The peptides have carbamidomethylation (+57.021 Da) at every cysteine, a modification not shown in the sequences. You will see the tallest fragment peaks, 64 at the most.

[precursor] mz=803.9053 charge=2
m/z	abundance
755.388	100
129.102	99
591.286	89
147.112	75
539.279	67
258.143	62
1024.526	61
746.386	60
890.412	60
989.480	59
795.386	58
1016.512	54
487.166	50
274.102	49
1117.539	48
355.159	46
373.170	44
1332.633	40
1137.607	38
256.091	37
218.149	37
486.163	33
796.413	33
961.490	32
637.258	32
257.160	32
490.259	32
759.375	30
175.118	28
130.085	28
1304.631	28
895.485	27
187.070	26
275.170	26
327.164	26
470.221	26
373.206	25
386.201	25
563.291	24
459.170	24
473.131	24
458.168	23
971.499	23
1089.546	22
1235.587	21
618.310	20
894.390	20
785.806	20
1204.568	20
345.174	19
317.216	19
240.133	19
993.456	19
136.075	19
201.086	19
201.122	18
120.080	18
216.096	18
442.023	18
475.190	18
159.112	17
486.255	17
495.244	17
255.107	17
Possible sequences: {"DRYGVPAMVQSQQK": "99%"}
Monoisotopic mass: 1605.7933 Da
Explained intensity: 48%
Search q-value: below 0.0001
Source protein: Aspartate--tRNA ligase, cytoplasmic (DARS1, A0A671XKG4)
Protein positions: 57-70
Organism: Sparus aurata
Measured neutral mass: 1605.796 Da
Residues whose order the peaks leave open: R2-V5, P6-A7
Explained peaks:
m/z 129.102: y(1)-H2O
m/z 130.085: y(1)-NH3
m/z 136.075: immonium Y
m/z 147.112: y(1)
m/z 255.107: b(2)-NH3
m/z 257.160: y(2)-H2O
m/z 258.143: y(2)-NH3
m/z 275.170: y(2)
m/z 386.201: y(3)-NH3
m/z 475.190: b(4)-NH3
m/z 490.259: y(4)
m/z 495.244: b(9)++
m/z 563.291: a(5)
m/z 591.286: b(5)
m/z 746.386: y(13)++
m/z 759.375: b(7)
m/z 795.386: p-NH3++
m/z 890.412: b(8)
m/z 961.490: a(9)
m/z 989.480: b(9)
m/z 1016.512: y(9)
m/z 1089.546: a(10)
m/z 1117.539: b(10)
m/z 1204.568: b(11)
m/z 1304.631: a(12)
m/z 1332.633: b(12)

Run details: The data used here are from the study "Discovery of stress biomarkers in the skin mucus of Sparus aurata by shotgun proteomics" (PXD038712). Sample origin: Sparus aurata. Conditions of this sample: material: skin mucus; treatment: hypoxia. Peptides were produced with trypsin as the protease. Measured on Q Exactive.